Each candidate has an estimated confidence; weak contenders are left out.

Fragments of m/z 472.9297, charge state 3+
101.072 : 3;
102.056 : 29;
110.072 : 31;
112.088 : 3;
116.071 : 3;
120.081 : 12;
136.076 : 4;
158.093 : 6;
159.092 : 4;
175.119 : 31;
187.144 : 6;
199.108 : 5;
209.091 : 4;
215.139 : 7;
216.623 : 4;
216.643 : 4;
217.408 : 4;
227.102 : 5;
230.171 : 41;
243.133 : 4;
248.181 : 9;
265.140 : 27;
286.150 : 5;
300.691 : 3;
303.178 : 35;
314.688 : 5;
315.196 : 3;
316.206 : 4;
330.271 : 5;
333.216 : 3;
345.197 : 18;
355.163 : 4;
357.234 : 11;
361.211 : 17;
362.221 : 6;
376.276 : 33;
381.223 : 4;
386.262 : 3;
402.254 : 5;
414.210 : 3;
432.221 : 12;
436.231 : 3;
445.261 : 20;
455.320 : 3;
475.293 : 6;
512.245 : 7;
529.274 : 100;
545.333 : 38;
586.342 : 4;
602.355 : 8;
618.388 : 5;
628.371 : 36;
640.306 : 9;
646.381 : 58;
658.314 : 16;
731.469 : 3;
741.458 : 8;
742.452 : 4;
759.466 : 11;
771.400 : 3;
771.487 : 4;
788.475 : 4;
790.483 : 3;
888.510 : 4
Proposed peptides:
  [TMT6plex]-MLATLEPEQR (0.99)
Calculated monoisotopic mass: 1415.7645 Da
Mass error: +1.9 ppm
Explained intensity: 70%
Backbone bonds with an ion: 8 of 9
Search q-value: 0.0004
Organism: Rattus norvegicus
Measured neutral mass: 1415.767 Da
Labelled peaks: 175.119 is y1 | 303.178 is y2 | 432.221 is y3 | 529.274 is y4 | 265.140 is y4++ | 658.314 is y5 | 771.400 is y6 | 361.211 is b1 | 545.333 is b3 | 646.381 is b4 | 759.466 is b5 | 888.510 is b6 | 158.093 is y1-NH3 | 286.150 is y2-NH3 | 414.210 is y3-H2O | 512.245 is y4-NH3 | 640.306 is y5-H2O | 628.371 is b4-H2O | 741.458 is b5-H2O | 333.216 is a1 | 618.388 is a4 | 731.469 is a5 | 187.144 is internal TL-CO | 199.108 is internal EP-CO | 209.091 is internal EP-H2O | 215.139 is internal TL | 227.102 is internal EP | 243.133 is internal LE | 355.163 is internal PEQ | 101.072 is Imm-Q | 102.056 is Imm-E | 112.088 is Imm-R-NH3 | 230.171 is intact tag

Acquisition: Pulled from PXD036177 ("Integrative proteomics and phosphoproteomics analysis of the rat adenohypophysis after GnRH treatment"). Source species: Rattus norvegicus. Sample details: material: adenohypophysis; multiplexed conditions: negative control and GnRH (gonadorelin) treated. Digestion of the proteins employed trypsin. MS instrument: Q Exactive HF | fragmentation: HCD.